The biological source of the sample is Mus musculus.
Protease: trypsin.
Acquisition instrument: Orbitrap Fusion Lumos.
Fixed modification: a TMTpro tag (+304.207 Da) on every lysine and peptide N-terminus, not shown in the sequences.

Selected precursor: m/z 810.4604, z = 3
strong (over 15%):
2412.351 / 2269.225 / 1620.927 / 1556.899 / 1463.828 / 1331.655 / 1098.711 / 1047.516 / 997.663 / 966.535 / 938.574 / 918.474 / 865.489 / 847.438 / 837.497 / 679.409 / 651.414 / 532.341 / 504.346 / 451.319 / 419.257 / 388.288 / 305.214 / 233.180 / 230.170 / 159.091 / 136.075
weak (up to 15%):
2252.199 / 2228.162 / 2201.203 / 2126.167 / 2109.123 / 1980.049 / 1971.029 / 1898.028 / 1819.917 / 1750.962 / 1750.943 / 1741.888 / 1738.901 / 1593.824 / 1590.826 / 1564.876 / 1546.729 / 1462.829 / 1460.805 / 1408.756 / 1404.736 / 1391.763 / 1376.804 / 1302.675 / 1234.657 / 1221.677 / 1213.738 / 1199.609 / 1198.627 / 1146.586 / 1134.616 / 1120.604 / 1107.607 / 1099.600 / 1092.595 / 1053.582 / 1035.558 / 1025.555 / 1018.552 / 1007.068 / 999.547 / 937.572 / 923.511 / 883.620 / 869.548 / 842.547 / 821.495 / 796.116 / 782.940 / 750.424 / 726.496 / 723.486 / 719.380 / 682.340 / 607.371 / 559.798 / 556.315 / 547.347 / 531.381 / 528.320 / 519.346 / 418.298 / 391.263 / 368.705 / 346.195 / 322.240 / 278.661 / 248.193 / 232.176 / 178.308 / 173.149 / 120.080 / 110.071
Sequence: NLFWTSYDTNKK (confidence 0.99)
PTMs: only the fixed ones
Chemical formula: C94[13C]21H176N20[15N]6O30
Precursor mass error: +0.9 ppm
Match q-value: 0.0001
From protein: Prolow-density lipoprotein receptor-related protein 1 (Lrp1, Q91ZX7)
Residues: 1672-1683
Measured neutral mass: 2428.359 Da
Stretches of unproven order: none
Peak annotations:
120.080	immonium F
136.075	immonium Y
159.091	immonium W
305.214	tag ion
391.263	a1
419.257	b1
451.319	y1
504.346	a2
532.341	b2
547.347	NK internal
607.371	y5^2+
651.414	a3
679.409	b3
782.940	y8^2+
837.497	a4
865.489	b4
883.620	y2
966.535	b5
997.663	y3
1035.558	b6-18
1098.711	y4
1198.627	b7-18
1199.609	b7-17
1213.738	y5
1331.655	b8
1376.804	y6
1463.828	y7
1564.876	y8
1750.962	y9
1898.028	y10